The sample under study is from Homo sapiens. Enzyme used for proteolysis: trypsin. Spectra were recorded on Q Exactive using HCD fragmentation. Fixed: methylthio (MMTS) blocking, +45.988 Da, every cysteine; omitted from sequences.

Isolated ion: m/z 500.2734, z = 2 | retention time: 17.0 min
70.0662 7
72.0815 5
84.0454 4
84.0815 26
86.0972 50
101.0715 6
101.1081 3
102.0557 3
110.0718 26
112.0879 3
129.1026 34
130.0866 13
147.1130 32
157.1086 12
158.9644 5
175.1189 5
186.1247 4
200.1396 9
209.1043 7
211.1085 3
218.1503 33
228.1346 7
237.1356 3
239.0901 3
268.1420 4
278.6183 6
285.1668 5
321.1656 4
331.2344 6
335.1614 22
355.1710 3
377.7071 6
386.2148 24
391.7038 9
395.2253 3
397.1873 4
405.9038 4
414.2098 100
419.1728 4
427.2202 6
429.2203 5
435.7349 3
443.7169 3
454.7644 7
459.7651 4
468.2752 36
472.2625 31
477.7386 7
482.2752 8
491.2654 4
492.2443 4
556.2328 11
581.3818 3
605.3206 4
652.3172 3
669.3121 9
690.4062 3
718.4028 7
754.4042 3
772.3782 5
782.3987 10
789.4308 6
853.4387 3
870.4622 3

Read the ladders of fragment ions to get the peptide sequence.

The 2+ precursor at m/z 500.2734 corresponds to a neutral mass of 998.532 Da.

Reading the y ions from the C-terminus, with water plus a proton (19.018) as the start:
y1 147.1130: +128.0952 = K
y2 218.1503: +71.0373 = A
y3 331.2344: +113.0841 = L/I
y5 581.3818: +250.1474 = tentatively H + L/I, order unknown
Interval from the last y ion to the full peptide (MH+): 418.16 = a gap, not read here

We read the b series from the N-terminus, starting from a proton (1.007):
b ion 419.1728: +418.1655 = a gap, not read here
b ion 556.2328: +137.0600 = H
b ion 669.3121: +113.0793 = L/I
b ion 782.3987: +113.0866 = L/I
b ion 853.4387: +71.0400 = A
What is left from the last b ion to MH+ less water: 128.09 = K

These singly charged ions give only part of the sequence: [gap 418.1655]HLLAK. I and L are not distinguished.

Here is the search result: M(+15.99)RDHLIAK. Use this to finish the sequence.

M(+15.99)RD weighs 418.163, for the gap of 418.1655.
The whole peptide comes to 998.533 Da, against 998.532 measured.

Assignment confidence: 98%
Assigned peaks:
- imm. K-NH3, 84.0815
- imm. L/I, 86.0972
- imm. K, 101.1081
- imm. H, 110.0718
- imm. R-NH3, 112.0879
- y1-H2O, 129.1026
- y1-NH3, 130.0866
- y1, 147.1130
- y2-H2O, 200.1396
- y2, 218.1503
- b4^2, 278.6183
- y3, 331.2344
- b5^2, 335.1614
- b3-CH4SO, 355.1710
- b6^2, 391.7038
- b3, 419.1728
- b7^2, 427.2202
- precursor-CH4SO^2, 468.2752
- precursor-H2O^2, 491.2654
- b4, 556.2328
- y5, 581.3818
- b5-CH4SO, 605.3206
- b5, 669.3121
- b6-CH4SO, 718.4028
- a6, 754.4042
- b6, 782.3987
- b7, 853.4387